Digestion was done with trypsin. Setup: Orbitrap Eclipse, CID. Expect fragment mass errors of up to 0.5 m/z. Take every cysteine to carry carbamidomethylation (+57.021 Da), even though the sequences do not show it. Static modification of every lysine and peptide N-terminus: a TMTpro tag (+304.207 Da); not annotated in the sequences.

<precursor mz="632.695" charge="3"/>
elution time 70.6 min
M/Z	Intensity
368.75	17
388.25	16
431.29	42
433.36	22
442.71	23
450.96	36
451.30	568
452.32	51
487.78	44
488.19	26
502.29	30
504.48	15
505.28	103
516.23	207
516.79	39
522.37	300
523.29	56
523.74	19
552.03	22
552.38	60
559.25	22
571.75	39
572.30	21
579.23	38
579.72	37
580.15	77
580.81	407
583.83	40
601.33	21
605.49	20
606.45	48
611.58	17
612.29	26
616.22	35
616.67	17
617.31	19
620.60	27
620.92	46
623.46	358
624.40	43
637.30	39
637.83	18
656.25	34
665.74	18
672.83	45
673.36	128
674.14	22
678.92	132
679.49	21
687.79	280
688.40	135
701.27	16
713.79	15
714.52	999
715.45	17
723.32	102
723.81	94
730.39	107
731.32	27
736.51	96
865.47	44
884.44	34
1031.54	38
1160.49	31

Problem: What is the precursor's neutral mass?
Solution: 1895.063 Da, where the mass equals 3 times (m/z − 1.00728).

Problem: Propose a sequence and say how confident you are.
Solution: AEPAGPGFEITAK
Estimated probability: 0.99

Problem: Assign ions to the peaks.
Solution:
714.52 b12-H2O^2+
451.30 y1
580.81 b9^2+
623.46 y3
522.37 y2
516.23 b8^2+
678.92 b11-H2O^2+
673.36 b4
730.39 b5
505.28 b2
723.32 b12^2+
736.51 y4
523.29 y2 13C
452.32 y1 13C
865.47 y5
624.40 y3 13C
583.83 y8^2+
571.75 b9-H2O^2+
637.30 b10^2+
1031.54 b8
884.44 b7
1160.49 b9
731.32 b5 13C
612.29 y9^2+
442.71 b7^2+

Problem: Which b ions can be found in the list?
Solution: b2, b4, b5, b7, b8, b9, b10 and b12.

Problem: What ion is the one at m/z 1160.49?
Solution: mz=1160.49; ion=b9; description=the first 9 residues (AEPAGPGFE), charge 1+

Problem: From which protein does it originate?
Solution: beta-N-acetylhexosaminidase (KY5_2925c, A0A291Q8Z3), residues 51 to 63.